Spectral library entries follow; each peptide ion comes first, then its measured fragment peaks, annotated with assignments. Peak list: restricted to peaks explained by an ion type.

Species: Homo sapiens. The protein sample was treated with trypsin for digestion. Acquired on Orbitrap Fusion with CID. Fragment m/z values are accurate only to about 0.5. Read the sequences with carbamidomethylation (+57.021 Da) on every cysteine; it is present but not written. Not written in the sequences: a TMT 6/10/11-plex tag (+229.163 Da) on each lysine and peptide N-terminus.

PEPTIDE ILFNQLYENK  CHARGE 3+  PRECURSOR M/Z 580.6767
	1121.6; I=4 (b7)
	959.6; I=12 (b6 isotope)
	958.6; I=39 (b6)
	846.4; I=8 (b5 isotope)
	845.5; I=21 (b5)
	783.3; I=11 (y4 isotope)
	782.3; I=37 (y4)
	765.3; I=10 (y4-NH3)
	626.0; I=30 (b8(2+))
	620.2; I=7 (y3 isotope)
	619.3; I=40 (y3)
	602.2; I=13 (y3-NH3)
	601.2; I=5 (y3-H2O)
	574.7; I=31 (prec-H2O(3+))
	569.1; I=19 (y7(2+))
	561.3; I=100 (b7(2+))
	491.3; I=6 (y2 isotope)
	490.2; I=37 (y2)
	479.8; I=100 (b6(2+))
	473.2; I=6 (y2-NH3)
	470.8; I=7 (b6-H2O(2+))
	456.3; I=4 (b2)
	448.3; I=6 (y5(2+))
	423.2; I=27 (b5(2+))
	391.8; I=17 (y4(2+))
	376.2; I=12 (y1)
	310.3; I=7 (y3(2+))
Estimated probability: 99%